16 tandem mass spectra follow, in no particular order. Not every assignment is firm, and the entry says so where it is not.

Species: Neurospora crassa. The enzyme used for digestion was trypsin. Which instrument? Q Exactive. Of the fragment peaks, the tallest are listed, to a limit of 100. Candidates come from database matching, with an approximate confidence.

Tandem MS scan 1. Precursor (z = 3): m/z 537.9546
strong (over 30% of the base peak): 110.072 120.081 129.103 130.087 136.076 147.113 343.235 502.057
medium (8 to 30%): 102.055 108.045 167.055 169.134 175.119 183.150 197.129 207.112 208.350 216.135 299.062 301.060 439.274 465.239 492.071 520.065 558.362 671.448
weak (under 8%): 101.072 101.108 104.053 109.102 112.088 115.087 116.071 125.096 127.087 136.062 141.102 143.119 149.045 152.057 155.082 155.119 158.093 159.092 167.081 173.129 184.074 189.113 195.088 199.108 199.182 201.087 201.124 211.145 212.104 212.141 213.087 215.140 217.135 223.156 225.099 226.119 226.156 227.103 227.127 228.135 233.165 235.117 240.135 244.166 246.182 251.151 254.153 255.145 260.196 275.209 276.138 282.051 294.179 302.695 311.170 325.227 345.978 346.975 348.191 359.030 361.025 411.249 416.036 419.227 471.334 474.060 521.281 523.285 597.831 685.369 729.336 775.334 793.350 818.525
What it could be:
- M[+15.9949]KETAESFLSKPVK with an M+1 precursor | near certain, 99%
Organism: Neurospora crassa | Neutral mass: 1610.842 Da (M+1 peak) | Stretches of unproven order: M1-K2, E3-S7
Ion assignments:
  147.113 y1
  246.182 y2
  343.235 y3
  471.334 y4
  558.362 y5
  671.448 y6
  818.525 y7
  276.138 b2
  793.350 b7
  129.103 y1-H2O
  130.087 y1-NH3
  325.227 y3-H2O
  212.141 b2-CH4SO
  775.334 b7-H2O
  348.191 internal-SFL
  101.108 immonium K
  102.055 immonium E
  104.053 immonium M
  120.081 immonium F

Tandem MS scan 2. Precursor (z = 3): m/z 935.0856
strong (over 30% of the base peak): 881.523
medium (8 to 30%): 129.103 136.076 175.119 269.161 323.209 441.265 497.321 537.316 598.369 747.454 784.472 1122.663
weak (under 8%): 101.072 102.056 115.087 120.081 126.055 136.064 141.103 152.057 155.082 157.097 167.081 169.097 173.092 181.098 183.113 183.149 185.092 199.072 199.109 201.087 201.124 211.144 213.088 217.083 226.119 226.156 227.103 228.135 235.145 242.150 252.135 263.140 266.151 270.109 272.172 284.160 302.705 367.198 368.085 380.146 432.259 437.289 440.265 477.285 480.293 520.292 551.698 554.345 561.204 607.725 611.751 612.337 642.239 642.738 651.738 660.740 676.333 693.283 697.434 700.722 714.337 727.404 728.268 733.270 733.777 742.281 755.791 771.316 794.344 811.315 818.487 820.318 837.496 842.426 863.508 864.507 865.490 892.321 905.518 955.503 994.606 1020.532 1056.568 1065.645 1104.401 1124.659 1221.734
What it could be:
- AES[+79.9663]PSDRS[+79.9663]PDSEYVGALPSVTPPKR with an M+1 precursor | likely, 80%
- AES[+79.9663]PS[+79.9663]DRSPDSEYVGALPSVTPPKR with an M+1 precursor | long shot, 15%
Positional isomers that this scan does not fully resolve.
Organism: Neurospora crassa | Neutral mass: 2802.235 Da (M+1 peak)
Ion assignments, assuming the first:
  175.119 y1
  497.321 y4
  598.369 y5
  697.434 y6
  784.472 y7
  881.523 y8
  441.265 y8²⁺
  994.606 y9
  1065.645 y10
  1122.663 y11
  1221.734 y12
  201.087 b2
  368.085 b3
  480.293 y4-NH3
  863.508 y8-H2O
  432.259 y8-H2O²⁺
  270.109 b3-H3PO4
  892.321 b8-H3PO4
  1104.401 b10-H3PO4
  660.740 b12-H3PO4²⁺
  700.722 b12-H2O²⁺
  742.281 b13-H3PO4²⁺
  820.318 b15-H3PO4²⁺
  173.092 a2
  129.103 internal-VG-CO
  157.097 internal-VG
  167.081 internal-PS-H2O
  181.098 internal-TP-H2O
  183.113 internal-VT-H2O
  183.149 internal-LP-CO
  185.092 internal-PS
  199.072 internal-SE-H2O
  199.109 internal-TP
  201.124 internal-VT
  211.144 internal-LP
  213.088 internal-PD
  217.083 internal-SE
  226.156 internal-PK
  228.135 internal-VGA
  235.145 internal-YV-CO
  242.150 internal-GAL
  263.140 internal-YV
  266.151 internal-PSV-H2O
  284.160 internal-PSV
  323.209 internal-PPK
  380.146 internal-SEY
  102.056 immonium E
  136.076 immonium Y
  864.507 y8-H2O isotope

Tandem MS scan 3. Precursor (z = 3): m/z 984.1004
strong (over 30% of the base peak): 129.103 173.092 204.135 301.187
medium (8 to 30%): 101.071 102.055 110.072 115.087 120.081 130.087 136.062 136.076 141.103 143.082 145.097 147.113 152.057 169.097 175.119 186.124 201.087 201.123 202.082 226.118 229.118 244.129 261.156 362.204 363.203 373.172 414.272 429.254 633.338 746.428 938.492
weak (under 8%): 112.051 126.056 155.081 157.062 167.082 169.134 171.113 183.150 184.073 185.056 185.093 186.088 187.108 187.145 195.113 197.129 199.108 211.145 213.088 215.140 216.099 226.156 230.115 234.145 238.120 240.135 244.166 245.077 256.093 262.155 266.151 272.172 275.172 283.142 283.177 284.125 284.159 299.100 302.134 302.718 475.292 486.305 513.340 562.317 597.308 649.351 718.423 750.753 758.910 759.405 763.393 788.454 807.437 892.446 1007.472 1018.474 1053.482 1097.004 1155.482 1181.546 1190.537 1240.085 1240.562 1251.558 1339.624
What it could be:
- AASN[+0.9840]IEDHDDSLTAEGNSDAET[+79.9663]IVLPGK | long shot, 35%
- AASNIEDHDDSLTAEGN[+0.9840]SDAET[+79.9663]IVLPGK | long shot, 25%
- AASNIEDHDDSLTAEGNSDAET[+79.9663]IVLPGK with an M+1 precursor | long shot, 15%
The 1 Da shift has two readings: isotope or deamidation.
Neutral mass: 2949.279 Da
Ion assignments, assuming the first:
  147.113 y1
  204.135 y2
  301.187 y3
  414.272 y4
  513.340 y5
  807.437 y7
  143.082 b2
  230.115 b3
  129.103 y1-H2O
  130.087 y1-NH3
  186.124 y2-H2O
  187.108 y2-NH3
  283.177 y3-H2O
  284.159 y3-NH3
  115.087 a2
  284.125 internal-TAE-H2O
  302.134 internal-TAE
  102.055 immonium E
  110.072 immonium H

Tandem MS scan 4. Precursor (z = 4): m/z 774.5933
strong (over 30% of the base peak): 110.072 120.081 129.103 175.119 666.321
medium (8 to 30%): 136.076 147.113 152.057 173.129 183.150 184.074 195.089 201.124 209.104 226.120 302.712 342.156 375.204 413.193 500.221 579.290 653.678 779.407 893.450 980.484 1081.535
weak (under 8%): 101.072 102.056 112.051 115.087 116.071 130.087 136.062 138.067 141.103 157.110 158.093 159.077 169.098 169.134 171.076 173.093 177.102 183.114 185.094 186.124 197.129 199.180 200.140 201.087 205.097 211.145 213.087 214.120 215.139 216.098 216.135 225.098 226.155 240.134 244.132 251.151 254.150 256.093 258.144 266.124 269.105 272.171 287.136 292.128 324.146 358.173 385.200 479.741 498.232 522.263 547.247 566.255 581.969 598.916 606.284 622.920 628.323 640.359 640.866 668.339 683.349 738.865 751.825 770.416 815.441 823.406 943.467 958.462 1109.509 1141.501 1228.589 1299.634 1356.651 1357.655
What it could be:
- FGHASKPS[+79.9663]NSDTGFSHGAFTSNISGFAER with an M+2 precursor | long shot, 35%
- FGHASKPSNS[+79.9663]DTGFSHGAFTSNISGFAER with an M+2 precursor | long shot, 35%
- FGHASKPSNSDT[+79.9663]GFSHGAFTSNISGFAER with an M+2 precursor | long shot, 10%
- FGHASKPSNSDTGFS[+79.9663]HGAFTSNISGFAER with an M+2 precursor | long shot, 10%
Positional isomers that this scan does not fully resolve.
Organism: Neurospora crassa | Neutral mass: 3094.344 Da (M+2 peak)
Ion assignments, assuming the first:
  175.119 y1
  375.204 y3
  522.263 y4
  579.290 y5
  666.321 y6
  779.407 y7
  893.450 y8
  980.484 y9
  1081.535 y10
  1228.589 y11
  1299.634 y12
  1356.651 y13
  205.097 b2
  342.156 b3
  413.193 b4
  500.221 b5
  628.323 b6
  598.916 b17³⁺
  157.110 y1-H2O
  158.093 y1-NH3
  287.136 y2-NH3
  358.173 y3-NH3
  324.146 b3-H2O
  498.232 b10-H3PO4²⁺
  606.284 b12-H3PO4²⁺
  751.825 b15-H3PO4²⁺
  177.102 a2
  385.200 a4
  159.077 internal-AS
  173.093 internal-AE-CO
  173.129 internal-IS-CO
  183.114 internal-IS-H2O
  195.089 internal-GH
  201.087 internal-AE
  201.124 internal-IS
  209.104 internal-HA
  216.135 internal-SK
  225.098 internal-SH
  226.155 internal-KP
  240.134 internal-ISG-H2O
  258.144 internal-ISG
  266.124 internal-GHA
  292.128 internal-GFS
  102.056 immonium E
  110.072 immonium H
  120.081 immonium F
  1357.655 y13 isotope

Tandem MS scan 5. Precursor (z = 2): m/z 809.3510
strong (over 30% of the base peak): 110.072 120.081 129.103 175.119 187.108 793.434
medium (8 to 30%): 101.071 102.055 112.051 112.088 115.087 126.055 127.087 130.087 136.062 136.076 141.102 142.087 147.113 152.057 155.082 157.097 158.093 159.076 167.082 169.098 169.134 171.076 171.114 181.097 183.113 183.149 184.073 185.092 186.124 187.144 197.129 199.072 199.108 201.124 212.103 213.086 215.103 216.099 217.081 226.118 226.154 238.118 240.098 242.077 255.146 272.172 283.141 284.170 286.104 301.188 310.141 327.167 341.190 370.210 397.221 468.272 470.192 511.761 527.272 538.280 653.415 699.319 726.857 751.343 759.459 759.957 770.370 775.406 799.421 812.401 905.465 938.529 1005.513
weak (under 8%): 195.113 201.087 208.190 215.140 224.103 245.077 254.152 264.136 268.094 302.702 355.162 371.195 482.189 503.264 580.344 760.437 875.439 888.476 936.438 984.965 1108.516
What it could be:
- TS[+79.9663]DIDPDPLDHVGR with an M+1 precursor | toss-up, 60%
- T[+79.9663]SDIDPDPLDHVGR with an M+1 precursor | long shot, 20%
Positional isomers that this scan does not fully resolve.
Organism: Neurospora crassa | Neutral mass: 1616.687 Da (M+1 peak)
Ion assignments, assuming the first:
  175.119 y1
  468.272 y4
  793.434 y7
  397.221 y7²⁺
  1005.513 y9
  503.264 y9²⁺
  158.093 y1-NH3
  171.076 b2-H3PO4
  286.104 b3-H3PO4
  936.438 b9-H3PO4
  110.072 immonium H
  112.088 immonium R-NH3

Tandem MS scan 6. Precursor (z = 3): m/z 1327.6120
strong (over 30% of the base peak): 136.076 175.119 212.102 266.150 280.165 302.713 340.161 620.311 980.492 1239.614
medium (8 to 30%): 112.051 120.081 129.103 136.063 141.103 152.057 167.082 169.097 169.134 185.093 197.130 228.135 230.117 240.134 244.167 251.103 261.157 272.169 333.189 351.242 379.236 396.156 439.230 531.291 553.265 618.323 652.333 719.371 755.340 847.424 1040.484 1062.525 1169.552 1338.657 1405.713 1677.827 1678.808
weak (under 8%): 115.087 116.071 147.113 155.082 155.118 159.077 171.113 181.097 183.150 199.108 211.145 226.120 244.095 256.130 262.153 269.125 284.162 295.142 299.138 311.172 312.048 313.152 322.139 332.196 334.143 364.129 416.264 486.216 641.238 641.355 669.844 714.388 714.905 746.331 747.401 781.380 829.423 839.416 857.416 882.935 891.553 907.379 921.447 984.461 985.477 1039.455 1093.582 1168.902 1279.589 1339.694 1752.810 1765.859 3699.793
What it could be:
- VPS[+79.9663]LPPTQEVEEEGPMQGMVSPNQVPASHQTSPTASR with an M+1 precursor | long shot, 35%
- VPSLPPT[+79.9663]QEVEEEGPMQGMVSPNQVPASHQTSPTASR with an M+1 precursor | long shot, 35%
- VPSLPPTQEVEEEGPMQGMVS[+79.9663]PNQVPASHQTSPTASR with an M+1 precursor | long shot, 15%
Positional isomers that this scan does not fully resolve.
Organism: Neurospora crassa | Neutral mass: 3979.814 Da (M+1 peak)
Ion assignments, assuming the first:
  175.119 y1
  262.153 y2
  333.189 y3
  531.291 y5
  266.150 y5²⁺
  618.323 y6
  719.371 y7
  847.424 y8
  1239.614 y12
  620.311 y12²⁺
  1338.657 y13
  669.844 y13²⁺
  1677.827 y16
  839.416 y16²⁺
  882.935 y17²⁺
  197.130 b2
  364.129 b3
  829.423 y8-H2O
  379.236 b4-H3PO4
  169.134 a2
  256.130 internal-PAS
  284.162 internal-VSP
  299.138 internal-SPN
  340.161 internal-PNQ
  439.230 internal-PNQV
  553.265 internal-PPTQE
  652.333 internal-PPTQEV

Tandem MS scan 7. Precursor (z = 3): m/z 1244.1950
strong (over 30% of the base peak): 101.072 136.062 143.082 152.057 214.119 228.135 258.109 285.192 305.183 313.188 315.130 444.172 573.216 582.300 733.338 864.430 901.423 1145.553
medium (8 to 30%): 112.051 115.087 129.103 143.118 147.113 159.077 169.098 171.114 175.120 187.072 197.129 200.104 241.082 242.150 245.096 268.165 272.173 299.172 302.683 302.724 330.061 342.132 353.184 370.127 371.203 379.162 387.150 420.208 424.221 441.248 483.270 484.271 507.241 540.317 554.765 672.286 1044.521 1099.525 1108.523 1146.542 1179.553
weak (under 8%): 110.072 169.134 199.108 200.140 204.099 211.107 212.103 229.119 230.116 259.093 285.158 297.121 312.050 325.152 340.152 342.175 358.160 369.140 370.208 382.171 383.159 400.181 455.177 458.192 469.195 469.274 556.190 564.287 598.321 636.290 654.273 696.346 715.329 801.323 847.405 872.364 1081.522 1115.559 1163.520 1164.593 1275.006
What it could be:
- DAQEEVEAPVPEDSHNADETAGSATPTPAPES[+79.9663]N[+0.9840]GTK with an M+1 precursor | very likely, 85%
Organism: Neurospora crassa | Neutral mass: 3729.563 Da (M+1 peak) | Stretches of unproven order: D1-A2, P9-S32, G34-T35
Ion assignments:
  147.113 y1
  305.183 y3
  420.208 y4
  187.072 b2
  315.130 b3
  444.172 b4
  573.216 b5
  672.286 b6
  801.323 b7
  872.364 b8
  129.103 y1-H2O
  715.329 y7-H3PO4
  1081.522 y11-H3PO4
  297.121 b3-H2O
  556.190 b5-NH3
  654.273 b6-H2O
  159.077 a2
  101.072 immonium Q
  110.072 immonium H

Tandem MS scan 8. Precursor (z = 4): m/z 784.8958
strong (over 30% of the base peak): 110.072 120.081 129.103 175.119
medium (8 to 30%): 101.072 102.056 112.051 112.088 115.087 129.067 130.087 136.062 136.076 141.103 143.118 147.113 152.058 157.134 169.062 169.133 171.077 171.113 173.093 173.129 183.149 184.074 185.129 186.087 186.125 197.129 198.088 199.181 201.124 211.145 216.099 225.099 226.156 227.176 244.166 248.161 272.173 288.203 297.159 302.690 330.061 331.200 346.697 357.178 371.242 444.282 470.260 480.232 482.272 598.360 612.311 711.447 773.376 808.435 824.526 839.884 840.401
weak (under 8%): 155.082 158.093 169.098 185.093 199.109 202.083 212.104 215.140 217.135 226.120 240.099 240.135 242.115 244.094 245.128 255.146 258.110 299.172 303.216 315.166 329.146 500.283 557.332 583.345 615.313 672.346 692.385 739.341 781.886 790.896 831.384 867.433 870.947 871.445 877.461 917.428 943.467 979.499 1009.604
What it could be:
- RADHLVFPLAQNAHDAGLDS[+79.9663]QELLPVTK with an M+1 precursor | long shot, 35%
Neutral mass: 3135.554 Da (M+1 peak)
Ion assignments:
  147.113 y1
  248.161 y2
  444.282 y4
  480.232 b4
  297.159 b5²⁺
  692.385 b6
  346.697 b6²⁺
  129.103 y1-H2O
  130.087 y1-NH3
  101.072 immonium Q
  102.056 immonium E
  110.072 immonium H
  112.088 immonium R-NH3
  120.081 immonium F

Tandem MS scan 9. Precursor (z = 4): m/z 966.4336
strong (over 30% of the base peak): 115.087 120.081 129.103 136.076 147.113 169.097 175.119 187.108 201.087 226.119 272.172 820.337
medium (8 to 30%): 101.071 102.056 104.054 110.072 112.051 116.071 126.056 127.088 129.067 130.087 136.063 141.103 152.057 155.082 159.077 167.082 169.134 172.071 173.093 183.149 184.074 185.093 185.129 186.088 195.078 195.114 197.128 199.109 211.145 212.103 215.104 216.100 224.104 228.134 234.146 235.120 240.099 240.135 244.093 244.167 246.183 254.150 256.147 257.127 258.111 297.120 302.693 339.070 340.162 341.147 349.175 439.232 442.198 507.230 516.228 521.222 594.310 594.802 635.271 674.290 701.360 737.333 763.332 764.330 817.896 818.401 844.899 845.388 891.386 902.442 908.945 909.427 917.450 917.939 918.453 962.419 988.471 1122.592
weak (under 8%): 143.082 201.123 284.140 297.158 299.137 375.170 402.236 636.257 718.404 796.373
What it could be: not identified
Neutral mass: 3861.705 Da

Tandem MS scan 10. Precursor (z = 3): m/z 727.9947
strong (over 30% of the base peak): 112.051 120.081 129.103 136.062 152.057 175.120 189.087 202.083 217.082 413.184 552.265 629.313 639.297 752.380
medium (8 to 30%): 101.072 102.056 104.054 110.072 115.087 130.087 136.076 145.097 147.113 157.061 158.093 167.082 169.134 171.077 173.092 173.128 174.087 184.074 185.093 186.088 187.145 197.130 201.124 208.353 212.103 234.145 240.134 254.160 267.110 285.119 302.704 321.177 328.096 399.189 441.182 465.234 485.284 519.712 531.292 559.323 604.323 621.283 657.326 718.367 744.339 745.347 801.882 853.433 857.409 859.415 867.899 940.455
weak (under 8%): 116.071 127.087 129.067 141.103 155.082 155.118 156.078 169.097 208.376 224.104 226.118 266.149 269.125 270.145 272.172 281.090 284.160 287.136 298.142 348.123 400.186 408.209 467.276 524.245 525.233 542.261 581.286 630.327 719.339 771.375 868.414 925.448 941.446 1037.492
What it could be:
- NSTGS[+79.9663]LDSLTANSTISSGSSSK with an M+1 precursor | long shot, 30%
- NSTGSLDS[+79.9663]LTANSTISSGSSSK with an M+1 precursor | long shot, 20%
- NST[+79.9663]GSLDSLTANSTISSGSSSK with an M+1 precursor | long shot, 20%
- NSTGSLDSLT[+79.9663]ANSTISSGSSSK with an M+1 precursor | long shot, 15%
Positional isomers that this scan does not fully resolve.
Organism: Neurospora crassa | Neutral mass: 2180.962 Da (M+1 peak)
Ion assignments, assuming the first:
  147.113 y1
  234.145 y2
  321.177 y3
  408.209 y4
  465.234 y5
  552.265 y6
  639.297 y7
  752.380 y8
  853.433 y9
  940.455 y10
  771.375 y16²⁺
  202.083 b2
  129.103 y1-H2O
  130.087 y1-NH3
  621.283 y7-H2O
  1037.492 y11-NH3
  941.446 y20-H3PO4²⁺
  184.074 b2-H2O
  285.119 b3-H2O
  542.261 b6-H3PO4
  857.409 b9-H3PO4
  174.087 a2
  269.125 internal-TAN-H2O
  287.136 internal-TAN

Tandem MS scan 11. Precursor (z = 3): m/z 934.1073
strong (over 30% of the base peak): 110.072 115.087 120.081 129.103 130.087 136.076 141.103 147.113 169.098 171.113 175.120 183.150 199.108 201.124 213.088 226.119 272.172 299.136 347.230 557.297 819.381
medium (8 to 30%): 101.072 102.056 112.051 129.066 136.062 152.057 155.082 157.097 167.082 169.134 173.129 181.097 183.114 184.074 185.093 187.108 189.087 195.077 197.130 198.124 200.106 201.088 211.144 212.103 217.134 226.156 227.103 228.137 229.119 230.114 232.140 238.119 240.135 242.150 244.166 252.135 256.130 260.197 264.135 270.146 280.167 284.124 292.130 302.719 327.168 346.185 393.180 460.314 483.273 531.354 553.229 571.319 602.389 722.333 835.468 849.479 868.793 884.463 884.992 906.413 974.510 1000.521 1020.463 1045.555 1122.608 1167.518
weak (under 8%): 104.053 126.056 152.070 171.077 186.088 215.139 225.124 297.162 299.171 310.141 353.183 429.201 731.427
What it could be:
- STPT[+79.9663]PAAS[+79.9663]GTATPIVELNAEEAALSLK with an M+1 precursor | long shot, 25%
- S[+79.9663]TPT[+79.9663]PAASGTATPIVELNAEEAALSLK with an M+1 precursor | long shot, 15%
- STPT[+79.9663]PAASGTAT[+79.9663]PIVELNAEEAALSLK with an M+1 precursor | long shot, 10%
- ST[+79.9663]PT[+79.9663]PAASGTATPIVELNAEEAALSLK with an M+1 precursor | long shot, 10%
Positional isomers that this scan does not fully resolve.
Neutral mass: 2799.300 Da (M+1 peak)
Ion assignments, assuming the first:
  147.113 y1
  260.197 y2
  347.230 y3
  460.314 y4
  531.354 y5
  602.389 y6
  731.427 y7
  1045.555 y10
  849.479 y16²⁺
  884.992 y17²⁺
  189.087 b2
  129.103 y1-H2O
  130.087 y1-NH3
  171.077 b2-H2O
  102.056 immonium E

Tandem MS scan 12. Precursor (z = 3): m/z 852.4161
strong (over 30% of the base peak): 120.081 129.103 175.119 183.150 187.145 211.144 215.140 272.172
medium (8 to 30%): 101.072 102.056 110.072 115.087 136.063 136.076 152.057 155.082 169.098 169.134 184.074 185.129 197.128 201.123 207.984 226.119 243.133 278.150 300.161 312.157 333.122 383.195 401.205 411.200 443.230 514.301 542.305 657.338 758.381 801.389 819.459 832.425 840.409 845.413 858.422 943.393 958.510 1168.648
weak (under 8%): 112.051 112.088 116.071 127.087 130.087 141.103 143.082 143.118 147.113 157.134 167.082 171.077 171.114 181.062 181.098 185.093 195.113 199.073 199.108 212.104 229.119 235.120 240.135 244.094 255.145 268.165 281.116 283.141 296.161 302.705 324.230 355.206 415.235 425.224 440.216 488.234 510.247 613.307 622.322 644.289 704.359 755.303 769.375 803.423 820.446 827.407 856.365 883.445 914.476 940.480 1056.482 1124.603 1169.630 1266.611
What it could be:
- TLADLTDGALESTPLLSTSNTT[+79.9663]PR with an M+1 precursor | likely, 80%
- TLADLTDGALESTPLLSTS[+79.9663]NTTPR with an M+1 precursor | long shot, 5%
Positional isomers that this scan does not fully resolve.
Organism: Neurospora crassa | Neutral mass: 2554.226 Da (M+1 peak)
Ion assignments, assuming the first:
  175.119 y1
  272.172 y2
  755.303 y6
  856.365 y7
  943.393 y8
  1056.482 y9
  1266.611 y11
  215.140 b2
  401.205 b4
  858.422 b9
  255.145 y2-NH3
  355.206 y3-H3PO4
  657.338 y6-H3PO4
  758.381 y7-H3PO4
  845.413 y8-H3PO4
  958.510 y9-H3PO4
  1168.648 y11-H3PO4
  197.128 b2-H2O
  268.165 b3-H2O
  383.195 b4-H2O
  769.375 b8-H2O
  840.409 b9-H2O
  187.145 a2
  244.094 internal-DGA
  324.230 internal-PLL
  102.056 immonium E
  112.088 immonium R-NH3

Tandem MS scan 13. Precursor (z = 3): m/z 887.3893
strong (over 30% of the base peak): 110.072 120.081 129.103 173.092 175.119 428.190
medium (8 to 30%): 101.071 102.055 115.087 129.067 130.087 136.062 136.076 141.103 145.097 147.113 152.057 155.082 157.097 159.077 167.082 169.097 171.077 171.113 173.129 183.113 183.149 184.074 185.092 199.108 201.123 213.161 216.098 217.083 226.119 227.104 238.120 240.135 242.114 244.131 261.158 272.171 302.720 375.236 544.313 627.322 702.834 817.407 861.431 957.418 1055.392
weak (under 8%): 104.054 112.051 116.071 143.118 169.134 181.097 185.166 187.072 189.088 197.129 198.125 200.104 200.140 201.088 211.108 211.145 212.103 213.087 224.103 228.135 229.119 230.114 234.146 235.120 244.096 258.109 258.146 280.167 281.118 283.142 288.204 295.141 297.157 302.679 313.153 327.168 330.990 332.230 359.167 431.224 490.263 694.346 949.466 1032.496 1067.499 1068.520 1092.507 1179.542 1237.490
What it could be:
- SRDS[+79.9663]PPYGDISPGASGSSPHHDISR with an M+1 precursor | very likely, 85%
Organism: Neurospora crassa | Neutral mass: 2659.146 Da (M+1 peak) | Stretches of unproven order: S1-D3, P5-D9, I10-S11, P12-A14, G16-S18, P19-H20, I23-S24
Ion assignments:
  175.119 y1
  375.236 y3
  490.263 y4
  627.322 y5
  861.431 y7
  431.224 y7²⁺
  1092.507 y10
  1179.542 y11
  702.834 y14²⁺
  1067.499 y21²⁺
  359.167 b3
  1055.392 b9
  428.190 b4-H3PO4
  957.418 b9-H3PO4
  1237.490 b11-H2O
  110.072 immonium H
  136.076 immonium Y

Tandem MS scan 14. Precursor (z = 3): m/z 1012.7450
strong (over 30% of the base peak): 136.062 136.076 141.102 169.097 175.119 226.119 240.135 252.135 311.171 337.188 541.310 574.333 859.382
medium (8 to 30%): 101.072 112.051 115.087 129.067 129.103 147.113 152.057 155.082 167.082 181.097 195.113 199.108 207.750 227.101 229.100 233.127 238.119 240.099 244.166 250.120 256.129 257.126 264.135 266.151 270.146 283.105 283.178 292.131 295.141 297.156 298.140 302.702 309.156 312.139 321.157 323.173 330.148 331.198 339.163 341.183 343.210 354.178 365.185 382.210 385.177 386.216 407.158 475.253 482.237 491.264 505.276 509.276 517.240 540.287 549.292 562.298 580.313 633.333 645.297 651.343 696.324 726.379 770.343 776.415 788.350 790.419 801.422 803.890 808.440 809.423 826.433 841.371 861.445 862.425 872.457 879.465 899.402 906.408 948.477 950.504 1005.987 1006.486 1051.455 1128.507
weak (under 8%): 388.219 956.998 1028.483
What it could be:
- YPQQQYQDYPMTES[+79.9663]PQAGTS[+79.9663]PSSKR with an M+2 precursor | likely, 65%
- YPQQQYQDYPMTES[+79.9663]PQAGT[+79.9663]SPSSKR with an M+2 precursor | long shot, 5%
- YPQQQYQDY[+79.9663]PMTESPQAGTS[+79.9663]PSSKR with an M+2 precursor | long shot, 5%
Positional isomers that this scan does not fully resolve.
Neutral mass: 3035.213 Da (M+2 peak)
Ion assignments, assuming the first:
  175.119 y1
  574.333 y5
  899.402 y8
  517.240 b4
  645.297 b5
  1051.455 b8
  801.422 y8-H3PO4
  872.457 y9-H3PO4
  549.292 y11-H3PO4²⁺
  233.127 a2
  101.072 immonium Q
  136.076 immonium Y

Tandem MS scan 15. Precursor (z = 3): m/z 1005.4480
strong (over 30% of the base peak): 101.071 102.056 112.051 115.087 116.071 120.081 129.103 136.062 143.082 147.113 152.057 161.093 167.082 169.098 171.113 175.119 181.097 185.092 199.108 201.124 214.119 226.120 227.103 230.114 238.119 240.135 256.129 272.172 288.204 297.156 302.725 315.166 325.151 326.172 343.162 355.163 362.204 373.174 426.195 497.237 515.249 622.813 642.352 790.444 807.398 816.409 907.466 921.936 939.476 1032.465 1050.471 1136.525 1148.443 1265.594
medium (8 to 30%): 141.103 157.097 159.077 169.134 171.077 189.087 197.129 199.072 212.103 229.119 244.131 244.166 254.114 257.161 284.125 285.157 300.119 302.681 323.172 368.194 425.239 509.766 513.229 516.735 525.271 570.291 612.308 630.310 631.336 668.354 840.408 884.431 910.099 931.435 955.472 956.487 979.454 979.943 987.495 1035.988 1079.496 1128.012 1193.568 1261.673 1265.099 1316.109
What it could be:
- STPTGSLNSLDNDGSVGS[+79.9663]PEQQNYGRPR with an M+1 precursor | likely, 70%
- STPTGSLNSLDNDGS[+79.9663]VGSPEQQNYGRPR with an M+1 precursor | long shot, 20%
Positional isomers that this scan does not fully resolve.
Organism: Neurospora crassa | Neutral mass: 3013.322 Da (M+1 peak)
Ion assignments, assuming the first:
  175.119 y1
  272.172 y2
  509.766 y8²⁺
  622.813 y10²⁺
  189.087 b2
  631.336 y5-NH3
  807.398 y15-H3PO4²⁺
  921.936 y17-H3PO4²⁺
  1035.988 y19-H3PO4²⁺
  1079.496 y20-H3PO4²⁺
  1136.525 y21-H3PO4²⁺
  1265.099 y24-H3PO4²⁺
  171.077 b2-H2O
  426.195 b5-H2O
  513.229 b6-H2O
  161.093 a2
  101.071 immonium Q
  102.056 immonium E
  1265.594 y24-H3PO4²⁺ isotope

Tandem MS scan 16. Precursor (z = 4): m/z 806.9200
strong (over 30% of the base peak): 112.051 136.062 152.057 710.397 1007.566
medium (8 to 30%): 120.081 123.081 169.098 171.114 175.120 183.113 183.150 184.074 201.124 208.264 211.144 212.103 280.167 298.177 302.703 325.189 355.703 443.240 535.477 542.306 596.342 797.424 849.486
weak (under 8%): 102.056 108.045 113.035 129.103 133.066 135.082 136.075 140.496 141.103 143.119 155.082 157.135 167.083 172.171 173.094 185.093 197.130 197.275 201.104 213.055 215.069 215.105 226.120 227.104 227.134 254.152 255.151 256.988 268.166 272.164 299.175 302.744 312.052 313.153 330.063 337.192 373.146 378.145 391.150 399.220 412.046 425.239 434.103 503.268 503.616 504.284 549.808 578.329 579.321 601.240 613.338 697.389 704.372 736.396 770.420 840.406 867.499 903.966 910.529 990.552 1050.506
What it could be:
- VATPNISALPLS[+79.9663]PGS[+79.9663]PGIVTAIPLSPAVGNPR with an M+1 precursor | likely, 80%
Neutral mass: 3223.651 Da (M+1 peak)
Ion assignments:
  175.120 y1
  443.240 y4
  542.306 y5
  613.338 y6
  710.397 y7
  355.703 y7²⁺
  797.424 y8
  399.220 y8²⁺
  1007.566 y10
  504.284 y10²⁺
  171.114 b2
  272.164 b3
  596.342 b6
  867.499 b9
  990.552 y10-NH3
  254.152 b3-H2O
  578.329 b6-H2O
  579.321 b6-NH3
  736.396 b8-H2O
  849.486 b9-H2O
  143.119 a2
  268.166 internal-PGI
  280.167 internal-PLS-H2O
  298.177 internal-PLS
  313.153 internal-TPN
  325.189 internal-PNI
  378.145 internal-PLS[+79.9663]